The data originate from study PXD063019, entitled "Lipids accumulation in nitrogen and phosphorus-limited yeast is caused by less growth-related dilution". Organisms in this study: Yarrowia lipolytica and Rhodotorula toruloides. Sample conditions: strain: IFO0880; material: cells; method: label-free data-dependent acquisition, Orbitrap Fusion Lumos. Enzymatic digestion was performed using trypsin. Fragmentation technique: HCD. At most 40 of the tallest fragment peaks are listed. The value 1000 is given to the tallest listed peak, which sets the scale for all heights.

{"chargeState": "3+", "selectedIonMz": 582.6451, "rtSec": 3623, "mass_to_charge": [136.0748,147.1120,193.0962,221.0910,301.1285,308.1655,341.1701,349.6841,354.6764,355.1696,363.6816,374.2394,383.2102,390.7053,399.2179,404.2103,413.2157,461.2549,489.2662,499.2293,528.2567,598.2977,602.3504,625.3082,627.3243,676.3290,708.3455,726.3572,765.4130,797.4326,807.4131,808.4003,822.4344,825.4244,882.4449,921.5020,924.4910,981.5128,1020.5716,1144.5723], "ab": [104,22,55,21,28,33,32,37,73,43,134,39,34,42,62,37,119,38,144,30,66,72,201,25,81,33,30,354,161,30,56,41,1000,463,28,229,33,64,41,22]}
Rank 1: TPHYVQVVGYIDQVK
Est. probability: 99%
Close rivals: n/a
PTMs: none | Chemical formula: C81H124N20O23 | Explained intensity: 92% | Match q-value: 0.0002 | Observed mass: 1744.913 Da | Residues the ladder does not order: T1-Y4, Q13-V14
Fragment assignments:
147.11  y_1
374.24  y_3
489.27  y_4
602.35  y_5
765.41  y_6
383.21  y_6^2
822.43  y_7
921.50  y_8
461.25  y_8^2
1020.57  y_9
499.23  b_4
598.30  b_5
726.36  b_6
363.68  b_6^2
825.42  b_7
413.22  b_7^2
924.49  b_8
981.51  b_9
1144.57  b_10
708.35  b_6-18
354.68  b_6-18^2
355.17  b_6-17^2
807.41  b_7-18
808.40  b_7-17
404.21  b_7-18^2
797.43  a_7
193.10  int(GY-28)
221.09  int(GY)
301.13  int(HY)
528.26  int(HYVQ)
625.31  int(PHYVQ)
136.07  imm(Y)